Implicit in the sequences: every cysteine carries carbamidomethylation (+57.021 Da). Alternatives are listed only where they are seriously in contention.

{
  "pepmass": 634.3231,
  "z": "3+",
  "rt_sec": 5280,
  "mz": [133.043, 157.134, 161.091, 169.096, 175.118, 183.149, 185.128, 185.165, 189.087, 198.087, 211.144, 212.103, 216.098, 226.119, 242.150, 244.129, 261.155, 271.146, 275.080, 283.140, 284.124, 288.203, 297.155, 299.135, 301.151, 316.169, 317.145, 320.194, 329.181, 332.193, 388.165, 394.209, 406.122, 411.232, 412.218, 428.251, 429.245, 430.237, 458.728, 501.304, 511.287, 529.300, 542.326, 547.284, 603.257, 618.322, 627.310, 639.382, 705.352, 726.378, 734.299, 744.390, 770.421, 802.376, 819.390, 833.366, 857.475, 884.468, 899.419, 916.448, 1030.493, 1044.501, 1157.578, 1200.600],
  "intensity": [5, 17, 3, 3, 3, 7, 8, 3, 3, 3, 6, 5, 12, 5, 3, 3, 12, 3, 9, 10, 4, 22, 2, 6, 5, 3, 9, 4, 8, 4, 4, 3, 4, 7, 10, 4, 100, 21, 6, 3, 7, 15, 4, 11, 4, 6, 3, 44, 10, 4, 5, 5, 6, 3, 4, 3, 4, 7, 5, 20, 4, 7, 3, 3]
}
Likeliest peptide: TSQLVSQICNMPIPANK
Chance of being right: 0.99
Cleavages seen: 12 of 16; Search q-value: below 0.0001
Annotation: y(2) 261.155; y(3) 332.193; y(4) 429.245; y(5) 542.326; y(6) 639.382; y(6) 2+ 320.194; y(7) 770.421; y(8) 884.468; y(9) 1044.501; y(10) 1157.578; b(2) 189.087; b(3) 317.145; b(5) 529.300; b(7) 744.390; b(8) 857.475; y(2)-NH3 244.129; y(4)-H2O 411.232; b(3)-H2O 299.135; b(4)-H2O 412.218; b(5)-H2O 511.287; b(7)-H2O 726.378; a(2) 161.091; a(5) 501.304; internal PA 169.096; internal PI-CO 183.149; internal SQ-H2O 198.087; internal PI 211.144; internal SQ 216.098; internal QL 242.150; internal CN 275.080; internal PAN 283.140; internal SQL 329.181; internal ICN 388.165; internal CNM 406.122; internal SQLV 428.251; immonium C(cam) 133.043
Looks chimeric with: AIMASDLGLNPNSAGSDIR (3+), giving y(1) 175.118; b(2) 185.128; y(2) 288.203; b(3) 316.169; y(5) 547.284; y(6) 618.322; y(7) 705.352; y(8) 819.390; y(9) 916.448; y(10) 1030.493; y(12) 1200.600

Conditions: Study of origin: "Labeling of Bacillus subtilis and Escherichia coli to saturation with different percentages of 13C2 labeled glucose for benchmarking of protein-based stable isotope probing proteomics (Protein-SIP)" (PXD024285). Species listed for the study: Escherichia coli and Bacillus subtilis subsp. subtilis 6051-HGW. Recorded for this sample: strain: K12; material: cells; medium: M9 minimal medium with glucose; treatment: glucose-2-13C labeling; dose: 0% 13C2 glucose (natural abundance). Protein digestion was performed with trypsin. Instrument: Q Exactive Plus (fragmentation by HCD).